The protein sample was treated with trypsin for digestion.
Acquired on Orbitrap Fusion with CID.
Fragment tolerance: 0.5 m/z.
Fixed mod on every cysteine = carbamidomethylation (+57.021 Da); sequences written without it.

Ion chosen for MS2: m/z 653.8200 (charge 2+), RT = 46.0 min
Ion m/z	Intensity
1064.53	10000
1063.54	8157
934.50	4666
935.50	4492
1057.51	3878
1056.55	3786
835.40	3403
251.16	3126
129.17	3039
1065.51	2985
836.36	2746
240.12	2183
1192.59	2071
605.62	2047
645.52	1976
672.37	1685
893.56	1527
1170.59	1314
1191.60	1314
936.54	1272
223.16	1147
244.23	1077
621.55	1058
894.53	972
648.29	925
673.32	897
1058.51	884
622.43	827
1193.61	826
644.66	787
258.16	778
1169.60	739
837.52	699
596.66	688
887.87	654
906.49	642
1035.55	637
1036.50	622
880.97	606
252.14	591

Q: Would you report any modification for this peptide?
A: No, nothing to report.

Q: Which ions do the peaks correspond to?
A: y2 244.23, y7 893.56, y8 1056.55, y9 1169.60, b2 251.16, b5 672.37, b6 835.40, b7 934.50, b8 1063.54, b9 1191.60, a2 223.16, a7 906.49, a8 1035.55, b5 13C 673.32, y7 13C 894.53

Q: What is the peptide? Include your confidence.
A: {"HLYEEYVEKP": "99%"}

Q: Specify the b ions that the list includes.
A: b2, b5, b6, b7, b8 and b9.

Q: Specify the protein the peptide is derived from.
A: Bromodomain-containing protein 7 (BRD7, Q9NPI1), residues 13 to 22.

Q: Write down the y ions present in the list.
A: y2, y7, y8 and y9.

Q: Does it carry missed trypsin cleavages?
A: Zero.